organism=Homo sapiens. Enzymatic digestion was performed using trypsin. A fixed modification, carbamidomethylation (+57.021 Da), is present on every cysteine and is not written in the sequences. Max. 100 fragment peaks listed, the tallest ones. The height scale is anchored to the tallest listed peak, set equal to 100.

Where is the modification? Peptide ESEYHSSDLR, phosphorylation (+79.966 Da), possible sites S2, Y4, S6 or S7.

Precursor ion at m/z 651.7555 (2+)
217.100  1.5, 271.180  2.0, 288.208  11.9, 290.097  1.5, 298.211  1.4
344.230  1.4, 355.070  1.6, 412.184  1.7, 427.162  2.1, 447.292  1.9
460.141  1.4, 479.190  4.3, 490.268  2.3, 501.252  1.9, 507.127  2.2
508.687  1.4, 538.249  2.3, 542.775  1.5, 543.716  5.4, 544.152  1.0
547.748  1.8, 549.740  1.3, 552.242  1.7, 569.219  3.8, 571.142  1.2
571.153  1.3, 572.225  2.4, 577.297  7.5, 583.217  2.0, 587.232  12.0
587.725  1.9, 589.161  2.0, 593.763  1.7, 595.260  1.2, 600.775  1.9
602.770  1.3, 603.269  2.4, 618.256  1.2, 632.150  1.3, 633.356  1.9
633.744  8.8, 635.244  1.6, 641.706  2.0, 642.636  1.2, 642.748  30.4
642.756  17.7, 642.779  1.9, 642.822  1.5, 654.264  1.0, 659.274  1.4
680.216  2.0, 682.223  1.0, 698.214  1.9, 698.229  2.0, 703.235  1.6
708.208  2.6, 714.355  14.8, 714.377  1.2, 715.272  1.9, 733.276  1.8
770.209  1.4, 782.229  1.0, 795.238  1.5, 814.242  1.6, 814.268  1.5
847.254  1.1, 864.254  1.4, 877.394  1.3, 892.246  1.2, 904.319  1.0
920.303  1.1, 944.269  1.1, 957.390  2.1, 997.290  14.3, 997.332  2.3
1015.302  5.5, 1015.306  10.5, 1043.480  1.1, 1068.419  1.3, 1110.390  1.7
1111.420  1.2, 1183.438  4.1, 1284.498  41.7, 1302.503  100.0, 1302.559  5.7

ion(s): y7++ at 479.190, y8++ at 543.716 and y7+ at 957.390 | fits: Y4 | does not fit: S2. The ions y5+ at 577.297, b4+ at 589.161 and y6+ at 714.355 fit Y4 and not S6. A modification at Y4 accounts for y4+ at 490.268, y5+ at 577.297 and y6+ at 714.355, whereas one at S7 does not. Y4 carries the modification: ESEY[Phospho]HSSDLR.

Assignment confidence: near certain
Ion assignments: 1302.503 [precursor+], 642.748 [precursor-H2O++], 714.355 [y6+], 997.290 [b8-H2O+], 587.232 [y9++], 288.208 [y2+], 577.297 [y5+], 1015.302 [b8+], 543.716 [y8++], 479.190 [y7++], 708.208 [b5-H2O+], 490.268 [y4+], 957.390 [y7+], 427.162 [internal HSSD], 589.161 [b4+], 271.180 [y2-NH3+], 1110.390 [b9-H2O+], 795.238 [b6-H2O+], 290.097 [internal SSD], 1068.419 [y8-H2O+], 602.770 [precursor-H3PO4++], 571.142 [b4-H2O+]